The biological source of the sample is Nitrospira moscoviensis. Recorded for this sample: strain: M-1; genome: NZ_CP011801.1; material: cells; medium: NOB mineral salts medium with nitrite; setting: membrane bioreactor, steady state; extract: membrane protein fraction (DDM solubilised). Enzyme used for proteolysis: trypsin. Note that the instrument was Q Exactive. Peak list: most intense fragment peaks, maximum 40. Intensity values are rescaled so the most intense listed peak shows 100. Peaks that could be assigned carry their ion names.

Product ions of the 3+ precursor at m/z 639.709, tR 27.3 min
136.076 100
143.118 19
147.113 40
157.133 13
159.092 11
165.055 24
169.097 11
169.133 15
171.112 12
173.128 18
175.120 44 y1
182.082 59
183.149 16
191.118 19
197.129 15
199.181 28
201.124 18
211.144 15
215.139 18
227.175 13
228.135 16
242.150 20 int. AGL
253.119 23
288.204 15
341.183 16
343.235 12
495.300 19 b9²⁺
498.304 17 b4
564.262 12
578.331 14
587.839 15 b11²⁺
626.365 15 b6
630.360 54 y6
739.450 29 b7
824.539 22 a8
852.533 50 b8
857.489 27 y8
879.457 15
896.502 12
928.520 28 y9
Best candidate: RLLDAGLLHANLPTVTGR
Est. probability: 0.99
Not ruled out: nothing close
Formula: C84H145N27O24
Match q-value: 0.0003
Source protein: Dihydroxy-acid dehydratase (ilvD, A0A0K2GGT9)
Precursor neutral mass: 1916.105 Da
Order taken from the database: R1-D4, A5-G6, P13-G17